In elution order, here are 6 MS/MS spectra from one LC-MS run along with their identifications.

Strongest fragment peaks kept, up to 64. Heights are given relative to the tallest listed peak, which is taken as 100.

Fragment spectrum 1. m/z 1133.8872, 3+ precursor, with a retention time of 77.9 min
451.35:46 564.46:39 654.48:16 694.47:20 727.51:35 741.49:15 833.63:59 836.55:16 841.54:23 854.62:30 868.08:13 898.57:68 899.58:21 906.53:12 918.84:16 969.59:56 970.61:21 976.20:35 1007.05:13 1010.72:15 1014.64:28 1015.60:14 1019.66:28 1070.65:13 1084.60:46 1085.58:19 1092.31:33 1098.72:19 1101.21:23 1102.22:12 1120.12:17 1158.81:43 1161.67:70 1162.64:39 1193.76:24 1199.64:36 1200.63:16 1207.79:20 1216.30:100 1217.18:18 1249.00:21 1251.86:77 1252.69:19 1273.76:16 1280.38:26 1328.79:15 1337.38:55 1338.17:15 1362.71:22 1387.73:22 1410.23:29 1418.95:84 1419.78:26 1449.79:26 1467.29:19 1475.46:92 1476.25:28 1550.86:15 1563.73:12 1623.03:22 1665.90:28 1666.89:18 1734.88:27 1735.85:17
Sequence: [TMTpro]-VHLSIC[Carbamidomethyl]FPEYDGNNSYDDAGNYIK[TMTpro] (0.99)
Calculated monoisotopic mass: 3398.6375 Da
Intensity explained: 83%
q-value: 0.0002
Organism: Homo sapiens
Fragment matches: 1216.30 b18++; 1475.46 b23++; 1418.95 b22++; 1251.86 b19++; 1161.67 b7; 898.57 y5; 833.63 b11++; 969.59 y6; 1337.38 b21++; 1084.60 y7; 451.35 y1; 1158.81 b17++; 1162.64 b7 iso1; 564.46 y2; 1199.64 y8; 727.51 y3; 976.20 b14++; 854.62 b5; 1019.66 b15++; 1665.90 b11; 1014.64 b6; 1734.88 y13; 1280.38 b20++; 1449.79 y10; 1193.76 y18++; 1101.21 b16++; 841.54 y4; 1362.71 y9; 1387.73 b9; 899.58 y5 iso1; 970.61 y6 iso1; 694.47 b9++; 1085.58 y7 iso1; 1666.89 b11 iso1; 1735.85 y13 iso1; 1120.12 y17++; 1273.76 y19++; 654.48 b3; 1200.63 y8 iso1; 918.84 b13++; 836.55 b5-H2O; 1550.86 b10; 741.49 b4; 1010.72 b15-H2O++; 1015.60 b6 iso1; 868.08 y13++; 1007.05 y15++; 1563.73 y11

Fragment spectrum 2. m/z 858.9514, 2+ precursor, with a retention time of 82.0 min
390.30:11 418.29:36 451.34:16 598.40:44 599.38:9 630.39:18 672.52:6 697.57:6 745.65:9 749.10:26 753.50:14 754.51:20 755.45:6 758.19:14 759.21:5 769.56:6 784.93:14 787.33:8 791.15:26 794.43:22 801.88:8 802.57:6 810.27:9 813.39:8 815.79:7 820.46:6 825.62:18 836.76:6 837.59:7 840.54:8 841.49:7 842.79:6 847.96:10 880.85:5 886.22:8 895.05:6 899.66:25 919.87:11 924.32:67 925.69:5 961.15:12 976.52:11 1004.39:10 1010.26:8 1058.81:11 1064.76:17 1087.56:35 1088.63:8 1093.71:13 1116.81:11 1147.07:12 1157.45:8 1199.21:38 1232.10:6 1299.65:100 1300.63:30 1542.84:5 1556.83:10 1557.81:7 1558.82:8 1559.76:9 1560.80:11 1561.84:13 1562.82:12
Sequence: [TMTpro]-LPDFSYC[Carbamidomethyl]ILER (0.90)
Calculated monoisotopic mass: 1715.8877 Da
Intensity explained: 22%
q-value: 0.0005
Organism: Homo sapiens
Fragment matches: 1299.65 y10; 418.29 b1; 1087.56 y8; 630.39 b3; 390.30 a1; 1088.63 y8 iso1; 1542.84 b10

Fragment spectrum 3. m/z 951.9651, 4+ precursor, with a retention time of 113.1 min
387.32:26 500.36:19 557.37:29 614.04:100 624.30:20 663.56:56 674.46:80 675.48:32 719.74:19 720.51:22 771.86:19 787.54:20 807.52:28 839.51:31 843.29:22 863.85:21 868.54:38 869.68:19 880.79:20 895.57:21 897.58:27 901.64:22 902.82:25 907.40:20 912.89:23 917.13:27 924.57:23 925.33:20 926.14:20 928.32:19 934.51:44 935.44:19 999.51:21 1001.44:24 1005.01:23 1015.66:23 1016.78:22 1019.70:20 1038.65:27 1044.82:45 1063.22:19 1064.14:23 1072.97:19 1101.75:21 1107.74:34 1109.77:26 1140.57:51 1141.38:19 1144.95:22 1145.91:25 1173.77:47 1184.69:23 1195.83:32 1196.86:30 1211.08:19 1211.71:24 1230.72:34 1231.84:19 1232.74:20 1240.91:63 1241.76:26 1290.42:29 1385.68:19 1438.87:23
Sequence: [TMTpro]-GFDPFMNLVIDEC[Carbamidomethyl]VEM[Oxidation]ATSGQQNNIGMVVIR (0.90)
Calculated monoisotopic mass: 3803.8316 Da
Intensity explained: 36%
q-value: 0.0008
Organism: Homo sapiens
Fragment matches: 614.04 b8++; 674.46 y6; 1240.91 y22++; 663.56 b9++; 868.54 b5; 1195.83 b18++; 675.48 y6 iso1; 1290.42 y23++; 1109.77 b16++; 387.32 y3; 1015.66 y9; 1438.87 b10; 901.64 y8; 1144.95 b17++; 999.51 b6; 787.54 y7; 624.30 b3; 869.68 b5 iso1

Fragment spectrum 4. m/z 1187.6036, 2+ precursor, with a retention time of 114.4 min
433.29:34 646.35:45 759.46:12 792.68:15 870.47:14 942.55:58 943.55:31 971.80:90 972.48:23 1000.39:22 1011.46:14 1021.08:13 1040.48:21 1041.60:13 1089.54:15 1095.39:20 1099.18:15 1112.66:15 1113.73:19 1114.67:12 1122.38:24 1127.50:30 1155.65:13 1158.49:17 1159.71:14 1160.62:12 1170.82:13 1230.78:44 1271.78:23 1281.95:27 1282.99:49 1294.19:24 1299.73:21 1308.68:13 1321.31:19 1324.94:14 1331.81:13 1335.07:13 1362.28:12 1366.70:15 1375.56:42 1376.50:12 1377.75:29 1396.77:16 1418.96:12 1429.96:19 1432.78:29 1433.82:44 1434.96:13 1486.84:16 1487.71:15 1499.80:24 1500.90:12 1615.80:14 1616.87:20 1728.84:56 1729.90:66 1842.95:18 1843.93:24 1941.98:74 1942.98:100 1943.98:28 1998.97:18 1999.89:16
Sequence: [TMTpro]-FELTM[Oxidation]PC[Carbamidomethyl]SSLEINVGPFL (0.90)
Calculated monoisotopic mass: 2373.1921 Da
Intensity explained: 39%
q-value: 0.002
Organism: Homo sapiens
Fragment matches: 1942.98 b14 iso1; 1941.98 b14; 1729.90 b12 iso1; 942.55 b5; 1728.84 b12; 646.35 y6; 433.29 y4; 943.55 b5 iso1; 1432.78 y13; 1843.93 b13 iso1; 1998.97 b15; 1842.95 b13; 1999.89 b15 iso1; 1486.84 b10; 1487.71 b10 iso1; 870.47 y8-H2O; 1615.80 b11; 759.46 y7

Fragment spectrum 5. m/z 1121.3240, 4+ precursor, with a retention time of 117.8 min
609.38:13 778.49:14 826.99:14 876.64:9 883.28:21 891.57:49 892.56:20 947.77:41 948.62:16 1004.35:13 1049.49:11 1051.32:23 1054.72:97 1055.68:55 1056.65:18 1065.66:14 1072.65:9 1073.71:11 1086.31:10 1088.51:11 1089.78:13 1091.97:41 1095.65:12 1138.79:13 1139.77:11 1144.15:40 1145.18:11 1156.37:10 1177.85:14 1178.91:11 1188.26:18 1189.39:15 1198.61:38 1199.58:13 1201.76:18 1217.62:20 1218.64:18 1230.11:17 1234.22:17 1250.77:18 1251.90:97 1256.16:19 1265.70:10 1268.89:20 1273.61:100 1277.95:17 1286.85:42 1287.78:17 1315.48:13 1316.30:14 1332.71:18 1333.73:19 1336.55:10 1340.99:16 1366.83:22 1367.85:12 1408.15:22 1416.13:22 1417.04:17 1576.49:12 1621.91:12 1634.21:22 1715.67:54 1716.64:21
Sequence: [TMTpro]-LC[Carbamidomethyl]SIIYPEENEVTEFFVTLEK[TMTpro]DPQQEDFLQGR (0.90)
Calculated monoisotopic mass: 4481.2598 Da
Intensity explained: 39%
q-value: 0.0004
Organism: Homo sapiens
Fragment matches: 1273.61 y29+++; 1054.72 b6; 1055.68 b6 iso1; 891.57 b5; 947.77 y13++; 1416.13 y21++; 883.28 y12++; 1217.62 y10; 892.56 b5 iso1; 1333.73 y11 iso1; 1332.71 y11; 1188.26 b17++; 1218.64 y10 iso1; 1177.85 y17++; 778.49 b4; 1004.35 y14++; 609.38 y10++; 1138.79 b16++

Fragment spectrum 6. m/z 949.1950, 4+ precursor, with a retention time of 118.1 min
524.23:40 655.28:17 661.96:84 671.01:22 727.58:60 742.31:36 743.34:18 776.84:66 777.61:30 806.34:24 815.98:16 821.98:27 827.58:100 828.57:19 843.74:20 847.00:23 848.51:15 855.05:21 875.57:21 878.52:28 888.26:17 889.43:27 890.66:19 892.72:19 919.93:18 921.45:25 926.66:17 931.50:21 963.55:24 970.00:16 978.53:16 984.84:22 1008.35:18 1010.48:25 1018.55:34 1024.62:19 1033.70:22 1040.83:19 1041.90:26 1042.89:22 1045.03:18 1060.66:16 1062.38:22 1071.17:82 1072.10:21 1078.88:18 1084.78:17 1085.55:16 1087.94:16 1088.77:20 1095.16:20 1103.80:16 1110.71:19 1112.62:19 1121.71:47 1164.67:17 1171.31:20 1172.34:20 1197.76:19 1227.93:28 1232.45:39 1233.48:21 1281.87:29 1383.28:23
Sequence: [TMTpro]-SNLFEDATSALVTGQSYENMVTEIM[Oxidation]SMGYER (0.85)
Calculated monoisotopic mass: 3792.7493 Da
Intensity explained: 38%
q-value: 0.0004
Organism: Homo sapiens
Fragment matches: 827.58 b13++; 1071.17 y18++; 727.58 b11++; 1121.71 y19++; 524.23 y4; 1232.45 y10; 742.31 y6; 1281.87 b21++; 889.43 y7; 1010.48 b6; 963.55 b16++; 1233.48 y10 iso1; 1171.31 y20++; 919.93 b15++; 1045.03 b17++; 743.34 y6 iso1; 655.28 y5; 978.53 y16++

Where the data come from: The sample is from Homo sapiens. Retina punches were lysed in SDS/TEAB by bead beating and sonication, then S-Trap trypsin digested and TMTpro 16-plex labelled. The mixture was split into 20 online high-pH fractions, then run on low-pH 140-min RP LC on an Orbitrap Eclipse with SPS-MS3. Experimental condition: material: retina (macular punch inferior to fovea); mixed in multiplex: post-mortem interval 12 h and 18 h, 7 donors; fraction: high pH fraction 29% acetonitrile. The proteins were cleaved with trypsin. Instrument: Orbitrap Eclipse; fragmentation: CID. MS2 resolution: low (0.5 m/z tolerance).